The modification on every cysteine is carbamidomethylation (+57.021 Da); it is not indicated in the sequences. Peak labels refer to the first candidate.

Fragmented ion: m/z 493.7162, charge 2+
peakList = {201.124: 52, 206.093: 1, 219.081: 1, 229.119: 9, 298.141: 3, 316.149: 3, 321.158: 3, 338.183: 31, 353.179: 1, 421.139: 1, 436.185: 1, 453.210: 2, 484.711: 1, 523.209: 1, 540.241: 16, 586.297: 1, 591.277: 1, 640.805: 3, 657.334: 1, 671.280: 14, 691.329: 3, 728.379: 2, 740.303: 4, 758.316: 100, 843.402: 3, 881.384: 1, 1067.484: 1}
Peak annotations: 338.18 [y2] | 453.21 [y3] | 540.24 [y4] | 671.28 [y5] | 758.32 [y6] | 229.12 [b2] | 316.15 [b3] | 321.16 [y2-NH3] | 436.19 [y3-NH3] | 523.21 [y4-NH3] | 740.30 [y6-H2O] | 298.14 [b3-H2O] | 201.12 [a2] | 484.71 [precursor-H2O++] | 219.08 [internal-SM] | 421.14 [internal-SMSD]
Match: DISMSDYR
Conf.: very high, 99%
Monoisotopic mass: 985.4175 Da
Error: +0.4 ppm
Intensity explained: 92%
Backbone bonds with an ion: 5 of 7
Neutral mass: 985.418 Da

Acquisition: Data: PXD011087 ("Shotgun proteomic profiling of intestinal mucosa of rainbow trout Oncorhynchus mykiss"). In terms of species, the sample is from Oncorhynchus mykiss. Recorded for this sample: material: posterior intestinal mucosa; treatment: Yersinia ruckeri biotype 2 (A7959-11) bath exposure; time: 3 days post exposure; extract: FASP tryptic digest. Proteins were subjected to digestion with trypsin. The mass spectrometer used for acquisition was TripleTOF 5600.